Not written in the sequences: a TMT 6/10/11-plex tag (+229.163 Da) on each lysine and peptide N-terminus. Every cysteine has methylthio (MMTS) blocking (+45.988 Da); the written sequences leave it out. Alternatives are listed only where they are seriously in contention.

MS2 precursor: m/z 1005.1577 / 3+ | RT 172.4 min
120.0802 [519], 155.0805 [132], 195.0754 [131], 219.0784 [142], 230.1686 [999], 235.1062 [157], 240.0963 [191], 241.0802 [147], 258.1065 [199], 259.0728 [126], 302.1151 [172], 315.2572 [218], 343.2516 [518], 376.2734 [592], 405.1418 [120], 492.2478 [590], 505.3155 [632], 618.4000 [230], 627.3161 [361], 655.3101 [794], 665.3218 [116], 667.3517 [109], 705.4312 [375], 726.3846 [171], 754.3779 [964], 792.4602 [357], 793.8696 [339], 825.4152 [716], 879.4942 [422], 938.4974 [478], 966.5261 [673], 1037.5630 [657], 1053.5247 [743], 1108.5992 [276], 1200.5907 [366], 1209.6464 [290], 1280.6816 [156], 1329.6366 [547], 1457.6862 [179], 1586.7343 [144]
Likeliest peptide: LCYVALDFEQEM[+15.9949]ATAASSSSLEK
P(correct): 99%
Modifications: oxidation on M12 | Chemical formula: C124[13C]8H211N27[15N]2O44S3 | Bond coverage: 22 of 22 | Measured neutral mass: 3012.451 Da
Annotation:
120.0802	imm F
219.0784	int. M[+15.9949]A
230.1686	tag ion
240.0963	int. EQ-H2O
258.1065	int. EQ
315.2572	a1
343.2516	b1
376.2734	y1
405.1418	int. QEM[+15.9949]
492.2478	b2
505.3155	y2
618.4000	y3
627.3161	a3
655.3101	b3
705.4312	y4
726.3846	a4
754.3779	b4
792.4602	y5
825.4152	b5
879.4942	y6
938.4974	b6
966.5261	y7
1037.5630	y8
1053.5247	b7
1108.5992	y9
1200.5907	b8
1209.6464	y10
1280.6816	y11
1329.6366	b9
1457.6862	b10
1586.7343	b11

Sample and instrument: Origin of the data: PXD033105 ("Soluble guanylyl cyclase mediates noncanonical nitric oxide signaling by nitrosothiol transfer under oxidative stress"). Organisms in this study: Mus musculus and Rattus norvegicus. Digested with trypsin. MS used: Q Exactive HF.